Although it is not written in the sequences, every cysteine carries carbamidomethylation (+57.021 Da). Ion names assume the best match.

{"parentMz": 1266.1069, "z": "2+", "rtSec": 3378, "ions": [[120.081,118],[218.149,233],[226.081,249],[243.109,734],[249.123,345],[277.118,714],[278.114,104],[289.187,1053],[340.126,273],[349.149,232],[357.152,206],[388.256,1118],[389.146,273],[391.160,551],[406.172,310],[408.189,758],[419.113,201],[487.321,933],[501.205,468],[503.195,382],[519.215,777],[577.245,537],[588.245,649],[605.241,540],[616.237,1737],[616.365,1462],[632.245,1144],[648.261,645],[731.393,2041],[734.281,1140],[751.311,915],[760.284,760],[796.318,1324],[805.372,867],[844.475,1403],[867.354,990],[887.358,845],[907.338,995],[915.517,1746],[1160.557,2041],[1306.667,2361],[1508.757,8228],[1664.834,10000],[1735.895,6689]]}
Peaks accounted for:
* 218.149 = y2
* 289.187 = y3
* 388.256 = y4
* 487.321 = y5
* 616.365 = y6
* 731.393 = y7
* 844.475 = y8
* 915.517 = y9
* 1306.667 = y12
* 1508.757 = y14
* 1664.834 = y16
* 1735.895 = y17
* 277.118 = b2
* 391.160 = b3
* 519.215 = b4
* 796.318 = b6
* 867.354 = b7
* 501.205 = b4-H2O
* 616.237 = b5-NH3
* 249.123 = a2
* 243.109 = int. NQ
* 278.114 = int. NY
* 349.149 = int. NYA
* 357.152 = int. NQN
* 406.172 = int. QNY
* 120.081 = immonium F
Likeliest peptide: FENQNYAGVTTNNYALDEVVAAK
Reliability: 0.99
PTMs: none; Elemental formula: C111H167N29O39; Calculated mass: 2530.1976 Da; Error: +0.7 ppm; Share of listed intensity explained: 78%; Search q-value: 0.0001; Order taken from the database: F1-E2, N5-Y6, G8-V9, N12-Y14, A22-K23

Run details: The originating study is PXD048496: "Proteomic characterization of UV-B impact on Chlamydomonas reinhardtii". Origin (species): Chlamydomonas reinhardtii. Cells disrupted with glass beads; membrane-enriched pellet solubilized in SDS/Laemmli, stacked in NuPAGE gel, in-gel trypsin digestion; nanoLC-MS/MS on a C18 column with 120-min gradient, Q Exactive HF, label-free. Sample conditions: material: cells, membrane-enriched pellet; treatment: control (UV-B blocked); time: 16 h; medium: High Salt Medium. Enzyme: trypsin. Mass spectrometer used: Q Exactive HF.